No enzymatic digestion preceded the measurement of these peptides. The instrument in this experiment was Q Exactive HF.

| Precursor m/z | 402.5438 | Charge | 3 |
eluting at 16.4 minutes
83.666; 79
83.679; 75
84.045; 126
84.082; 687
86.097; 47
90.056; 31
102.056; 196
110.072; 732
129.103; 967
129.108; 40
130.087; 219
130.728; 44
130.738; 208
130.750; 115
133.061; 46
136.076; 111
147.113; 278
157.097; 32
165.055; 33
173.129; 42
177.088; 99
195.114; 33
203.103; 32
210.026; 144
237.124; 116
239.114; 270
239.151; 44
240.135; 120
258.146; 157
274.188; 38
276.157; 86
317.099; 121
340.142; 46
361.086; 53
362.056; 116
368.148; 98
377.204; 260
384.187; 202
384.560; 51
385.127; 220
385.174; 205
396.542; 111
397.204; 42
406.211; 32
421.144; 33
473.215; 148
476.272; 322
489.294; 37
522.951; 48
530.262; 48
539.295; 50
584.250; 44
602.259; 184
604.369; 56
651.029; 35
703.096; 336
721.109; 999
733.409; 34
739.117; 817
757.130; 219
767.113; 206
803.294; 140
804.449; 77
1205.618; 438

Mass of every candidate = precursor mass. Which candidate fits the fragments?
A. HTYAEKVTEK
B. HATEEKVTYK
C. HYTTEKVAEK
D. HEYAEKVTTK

A = HTYAEKVTEK.

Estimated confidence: very high
Fragment ions: y1 at 147.113, y2 at 276.157, y3 at 377.204, y4 at 476.272, y5 at 604.369, y6 at 733.409, y7 at 804.449, b2 at 239.114, b4 at 473.215, b5 at 602.259, b9^2+ at 530.262, y1-H2O at 129.103, y1-NH3 at 130.087, y2-H2O at 258.146, b5-H2O at 584.250, b7-H2O^2+ at 406.211, precursor-H2O^3+ at 396.542, precursor at 1205.618, imm E-H2O at 84.045, imm K-NH3 at 84.082, imm E at 102.056, imm H at 110.072, imm Y at 136.076